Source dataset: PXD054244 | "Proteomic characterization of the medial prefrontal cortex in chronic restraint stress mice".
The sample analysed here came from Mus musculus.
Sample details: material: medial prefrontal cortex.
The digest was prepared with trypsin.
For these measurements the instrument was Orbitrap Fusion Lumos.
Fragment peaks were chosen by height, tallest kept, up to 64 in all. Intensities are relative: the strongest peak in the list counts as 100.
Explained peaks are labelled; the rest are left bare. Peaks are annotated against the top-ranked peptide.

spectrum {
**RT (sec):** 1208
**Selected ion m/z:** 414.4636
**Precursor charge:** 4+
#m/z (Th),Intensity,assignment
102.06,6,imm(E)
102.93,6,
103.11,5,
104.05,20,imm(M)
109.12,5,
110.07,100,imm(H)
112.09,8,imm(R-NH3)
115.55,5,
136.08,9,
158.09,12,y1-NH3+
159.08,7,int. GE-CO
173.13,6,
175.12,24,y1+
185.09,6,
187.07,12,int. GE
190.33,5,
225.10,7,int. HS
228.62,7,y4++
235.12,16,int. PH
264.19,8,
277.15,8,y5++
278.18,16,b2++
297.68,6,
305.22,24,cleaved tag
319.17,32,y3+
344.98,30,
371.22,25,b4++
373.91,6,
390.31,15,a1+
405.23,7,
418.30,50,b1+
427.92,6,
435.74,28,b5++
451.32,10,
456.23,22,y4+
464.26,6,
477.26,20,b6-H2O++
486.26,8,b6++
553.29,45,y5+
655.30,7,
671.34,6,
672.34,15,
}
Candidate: (+304.21)-LHGEETMPHSGR (very high)
Modified residues: a TMTpro tag on the N-terminus; Precursor error: +2.1 ppm; Explained intensity: 77%; Source protein: Voltage-gated inwardly rectifying potassium channel KCNH7 (Kcnh7, Q9ER47); Organism: Mus musculus; Residues whose order the peaks leave open: G3-E4, S10-G11